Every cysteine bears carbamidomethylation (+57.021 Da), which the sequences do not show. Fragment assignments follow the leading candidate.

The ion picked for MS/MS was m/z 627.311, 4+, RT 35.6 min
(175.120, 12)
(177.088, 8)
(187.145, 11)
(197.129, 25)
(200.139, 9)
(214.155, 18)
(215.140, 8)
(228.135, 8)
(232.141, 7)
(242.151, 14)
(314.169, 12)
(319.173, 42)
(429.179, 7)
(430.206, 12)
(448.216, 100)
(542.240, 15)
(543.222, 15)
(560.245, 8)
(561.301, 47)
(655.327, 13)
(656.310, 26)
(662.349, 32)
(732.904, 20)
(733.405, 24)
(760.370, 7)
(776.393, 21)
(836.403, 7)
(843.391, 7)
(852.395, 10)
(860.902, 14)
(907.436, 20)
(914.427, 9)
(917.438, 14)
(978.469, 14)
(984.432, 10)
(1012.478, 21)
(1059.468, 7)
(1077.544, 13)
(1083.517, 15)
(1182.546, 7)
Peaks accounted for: {"175.120": "y1 +R", "232.141": "y2 +G", "319.173": "y3 +S", "448.216": "y4 +E", "561.301": "y5 +L", "662.349": "y6 +T", "776.393": "y7 +N", "1182.546": "y11", "860.902": "y16++", "917.438": "y17++ +I", "242.151": "b2 +QL", "560.245": "b5 +GM[Oxidation]N", "430.206": "y4-H2O", "852.395": "y16-NH3++", "429.179": "b4-NH3", "542.240": "b5-H2O", "543.222": "b5-NH3", "655.327": "b6-H2O", "656.310": "b6-NH3", "914.427": "b17-NH3++", "214.155": "a2", "187.145": "TL-CO internal", "197.129": "TL-H2O internal", "200.139": "AK internal", "215.140": "TL internal", "228.135": "NI internal"}
Hits:
#1 QLGM[Oxidation]NIISAKDHGDSFNTLESGR (0.99)
Mods: oxidation on M4
Elemental formula: C104H168N32O38S
Share of listed intensity explained: 73%
Bonds covered: 12 of 22
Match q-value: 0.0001
Measured neutral mass: 2505.215 Da
Order not fixed by the main ion series: Q1-L2, G3-N5, S8-H12, G13-F16

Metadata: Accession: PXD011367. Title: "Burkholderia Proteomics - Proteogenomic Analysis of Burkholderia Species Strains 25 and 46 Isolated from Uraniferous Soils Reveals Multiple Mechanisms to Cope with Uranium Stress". This one is from Burkholderia sp. H5.7(2011). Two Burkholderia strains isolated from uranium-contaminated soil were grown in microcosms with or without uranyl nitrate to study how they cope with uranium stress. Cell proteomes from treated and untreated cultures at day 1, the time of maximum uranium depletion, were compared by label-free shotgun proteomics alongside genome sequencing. Sample details: strain: SRS-46; genome: SAMN08567954; material: cells; treatment: untreated (no uranium); dose: 0 µM uranium; time: 1 day; medium: 4 M medium with 0.04% yeast extract. The protease used was trypsin. The mass spectrometer was Q Exactive.